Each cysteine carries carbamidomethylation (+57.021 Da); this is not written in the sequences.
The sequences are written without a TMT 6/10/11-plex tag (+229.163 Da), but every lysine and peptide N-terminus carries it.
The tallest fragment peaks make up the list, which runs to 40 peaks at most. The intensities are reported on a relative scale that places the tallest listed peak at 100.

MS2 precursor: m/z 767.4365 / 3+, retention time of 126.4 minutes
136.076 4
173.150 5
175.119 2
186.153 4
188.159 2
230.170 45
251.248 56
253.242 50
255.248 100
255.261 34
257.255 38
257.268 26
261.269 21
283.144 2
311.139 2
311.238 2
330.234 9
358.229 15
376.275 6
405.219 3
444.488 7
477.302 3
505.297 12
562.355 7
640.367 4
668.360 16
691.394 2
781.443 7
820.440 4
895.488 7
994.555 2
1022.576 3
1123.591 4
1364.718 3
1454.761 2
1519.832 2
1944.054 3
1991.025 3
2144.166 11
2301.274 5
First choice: QFYINVEKEEWK (prob. 99%)
Mods: only the fixed ones; Molecular formula: C100[13C]12H169N20[15N]3O28; Theoretical neutral mass: 2299.2821 Da; Backbone bonds with an ion: 11 of 11; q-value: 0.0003; Source protein: RNA helicase (A0A3Q2EFN2); Residues the ladder does not order: none
Peak labels:
  376.28 y1
  562.36 y2
  691.39 y3
  820.44 y4
  358.23 b1
  505.30 b2
  668.36 b3
  781.44 b4
  895.49 b5
  994.56 b6
  1123.59 b7
  330.23 a1
  477.30 a2
  640.37 a3
  136.08 imm(Y)
  230.17 tag ion

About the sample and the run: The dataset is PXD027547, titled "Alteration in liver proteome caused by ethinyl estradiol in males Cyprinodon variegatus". Sample organism: Cyprinodon variegatus. Recorded for this sample: run type: fraction series; material: liver; sex: male; TMT mix: 5 ethinyl estradiol 100 ng/L pools and 5 solvent control (DMSO) pools; time: 7 days exposure. Proteins were proteolysed with trypsin. Spectrometer: LTQ Orbitrap Elite.